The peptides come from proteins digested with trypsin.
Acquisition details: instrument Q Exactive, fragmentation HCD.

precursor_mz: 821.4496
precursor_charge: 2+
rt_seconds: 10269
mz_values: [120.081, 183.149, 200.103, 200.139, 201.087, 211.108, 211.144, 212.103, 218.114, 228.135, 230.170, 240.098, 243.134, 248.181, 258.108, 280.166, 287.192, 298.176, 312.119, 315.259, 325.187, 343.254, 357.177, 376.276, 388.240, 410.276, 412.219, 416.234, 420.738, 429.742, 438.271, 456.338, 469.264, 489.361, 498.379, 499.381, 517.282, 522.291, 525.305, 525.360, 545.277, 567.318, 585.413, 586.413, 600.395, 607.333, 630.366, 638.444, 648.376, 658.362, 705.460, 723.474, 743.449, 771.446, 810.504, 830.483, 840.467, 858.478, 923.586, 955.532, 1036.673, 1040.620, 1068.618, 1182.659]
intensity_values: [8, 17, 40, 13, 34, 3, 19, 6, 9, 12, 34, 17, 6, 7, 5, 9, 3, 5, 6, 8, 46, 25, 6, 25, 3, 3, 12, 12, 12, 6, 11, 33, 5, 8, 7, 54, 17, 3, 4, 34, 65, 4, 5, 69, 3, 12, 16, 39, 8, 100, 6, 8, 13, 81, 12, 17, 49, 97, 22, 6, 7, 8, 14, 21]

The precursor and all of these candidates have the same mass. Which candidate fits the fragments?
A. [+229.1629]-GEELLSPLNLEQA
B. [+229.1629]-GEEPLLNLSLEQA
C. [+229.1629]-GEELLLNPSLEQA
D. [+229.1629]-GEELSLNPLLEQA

The answer is [+229.1629]-GEELLSPLNLEQA, option A. The number of matched b and y ions is 10 for A, 5 for B, 7 for C and 7 for D.

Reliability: firm, 99%
Peak identities: y2 (218.114); b1 (287.192); b2 (416.234); b3 (545.277); b4 (658.362); b5 (771.446); b6 (858.478); b7 (955.532); b8 (1068.618); b9 (1182.659); y2-H2O (200.103); y2-NH3 (201.087); b6-H2O (840.467); a2 (388.240); a3 (517.282); a4 (630.366); a5 (743.449); a6 (830.483); a8 (1040.620); int. PL-CO (183.149); int. LN-CO (200.139); int. PL (211.144); int. LN (228.135); int. EQ-H2O (240.098); int. EL (243.134); int. EQ (258.108); int. LSP-H2O (280.166); int. LSP (298.176); int. PLN (325.187); int. NLE (357.177); int. SPLN (412.219); int. PLNL (438.271); int. PLNLE (567.318); tag ion (230.170)